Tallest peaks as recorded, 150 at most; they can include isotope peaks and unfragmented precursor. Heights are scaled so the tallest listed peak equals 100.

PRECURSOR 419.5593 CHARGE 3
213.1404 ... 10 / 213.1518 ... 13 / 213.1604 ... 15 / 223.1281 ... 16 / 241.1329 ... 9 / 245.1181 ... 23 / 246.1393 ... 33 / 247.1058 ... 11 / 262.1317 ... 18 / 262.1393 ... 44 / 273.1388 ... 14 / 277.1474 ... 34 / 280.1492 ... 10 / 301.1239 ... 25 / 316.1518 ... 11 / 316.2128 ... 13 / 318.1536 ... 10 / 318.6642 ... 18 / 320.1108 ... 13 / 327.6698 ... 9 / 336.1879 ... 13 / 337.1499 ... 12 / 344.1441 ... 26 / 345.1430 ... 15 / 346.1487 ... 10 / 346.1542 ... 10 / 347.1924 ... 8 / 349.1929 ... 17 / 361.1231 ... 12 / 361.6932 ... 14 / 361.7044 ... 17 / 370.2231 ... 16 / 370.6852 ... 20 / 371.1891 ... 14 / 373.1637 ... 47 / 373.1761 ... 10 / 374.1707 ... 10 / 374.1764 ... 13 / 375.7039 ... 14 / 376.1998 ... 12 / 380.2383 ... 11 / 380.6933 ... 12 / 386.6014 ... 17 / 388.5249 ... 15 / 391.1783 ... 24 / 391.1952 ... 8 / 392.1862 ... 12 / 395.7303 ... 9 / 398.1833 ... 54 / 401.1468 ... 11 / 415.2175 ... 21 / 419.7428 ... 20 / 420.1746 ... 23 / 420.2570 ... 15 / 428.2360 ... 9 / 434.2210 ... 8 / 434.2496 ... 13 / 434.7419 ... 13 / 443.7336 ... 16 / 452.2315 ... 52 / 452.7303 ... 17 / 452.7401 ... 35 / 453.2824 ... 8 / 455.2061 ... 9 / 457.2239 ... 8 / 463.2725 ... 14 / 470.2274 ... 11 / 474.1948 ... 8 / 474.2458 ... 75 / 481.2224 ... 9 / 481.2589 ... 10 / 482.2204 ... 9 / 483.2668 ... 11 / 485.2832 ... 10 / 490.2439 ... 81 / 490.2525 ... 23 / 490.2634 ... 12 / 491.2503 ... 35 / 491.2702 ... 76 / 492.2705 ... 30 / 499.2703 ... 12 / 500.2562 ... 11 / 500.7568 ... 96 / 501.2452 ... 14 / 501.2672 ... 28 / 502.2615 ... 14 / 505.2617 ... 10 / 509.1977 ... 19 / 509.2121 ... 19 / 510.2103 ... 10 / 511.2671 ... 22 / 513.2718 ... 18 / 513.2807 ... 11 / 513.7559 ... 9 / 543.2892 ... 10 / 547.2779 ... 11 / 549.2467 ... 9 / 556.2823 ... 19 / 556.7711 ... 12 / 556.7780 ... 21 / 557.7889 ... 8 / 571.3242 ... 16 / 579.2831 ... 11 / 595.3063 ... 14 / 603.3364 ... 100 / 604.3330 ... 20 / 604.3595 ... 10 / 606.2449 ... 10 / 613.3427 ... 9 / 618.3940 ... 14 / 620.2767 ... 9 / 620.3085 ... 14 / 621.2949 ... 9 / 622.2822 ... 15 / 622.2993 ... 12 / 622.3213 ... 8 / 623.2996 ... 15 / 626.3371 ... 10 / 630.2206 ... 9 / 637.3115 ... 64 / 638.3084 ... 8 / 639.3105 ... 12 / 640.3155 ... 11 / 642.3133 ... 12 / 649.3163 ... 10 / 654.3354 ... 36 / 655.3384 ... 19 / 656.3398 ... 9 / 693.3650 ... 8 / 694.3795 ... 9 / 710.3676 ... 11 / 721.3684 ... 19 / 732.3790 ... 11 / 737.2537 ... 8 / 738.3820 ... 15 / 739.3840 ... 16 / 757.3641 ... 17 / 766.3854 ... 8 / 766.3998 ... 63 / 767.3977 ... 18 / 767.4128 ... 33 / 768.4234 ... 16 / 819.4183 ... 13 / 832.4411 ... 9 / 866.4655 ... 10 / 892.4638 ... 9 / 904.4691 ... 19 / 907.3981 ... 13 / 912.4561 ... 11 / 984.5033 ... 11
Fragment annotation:
* 262.1393 = y_2+ +DK
* 391.1783 = y_3+ +E
* 490.2525 = y_4+ +V
* 603.3364 = y_5+ +I
* 766.3998 = y_6+ +Y
* 452.2315 = y_7++ +H
* 500.7568 = y_8++ +P
* 491.2702 = b_4+
* 246.1393 = b_4++
* 654.3354 = b_5+ +Y
* 327.6698 = b_5++
* 767.4128 = b_6+ +I
* 373.1761 = y_3-H2O+
* 556.2823 = y_9-NH3++
* 474.2458 = b_4-NH3+
* 637.3115 = b_5-NH3+
* 318.6642 = b_5-H2O++
* 375.7039 = b_6-NH3++
* 547.2779 = b_9-NH3++
* 626.3371 = a_5+
* 344.1441 = internal-VED
* 398.1833 = internal-PHY
* 505.2617 = internal-YIVE
* 511.2671 = internal-PHYI
* 513.2807 = internal-HYIV
* 452.7303 = y_7++ iso1
* 492.2705 = b_4+ iso1
* 655.3384 = b_5+ iso1
* 656.3398 = b_5+ iso2
* 767.3977 = y_6+ iso1
Plausible peptides:
- KQPHYIVEDK: confident
PTMs: none; Theoretical neutral mass: 1255.6561 Da; Intensity explained: 38%; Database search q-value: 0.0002; Protein match: 4Fe-4S ferredoxin-type domain-containing protein (NEF87_001208, A0ABY6HN34); Residues the ladder does not order: K1-Q2, D9-K10

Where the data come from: The sample material stems from Candidatus Lokiarchaeum ossiferum. Recorded for this sample: material: formaldehyde-crosslinked cell lysate; treatment: IgG beads (control); extract: immunoprecipitation, on-bead digest. Cleavage enzyme: trypsin. The instrument was timsTOF HT.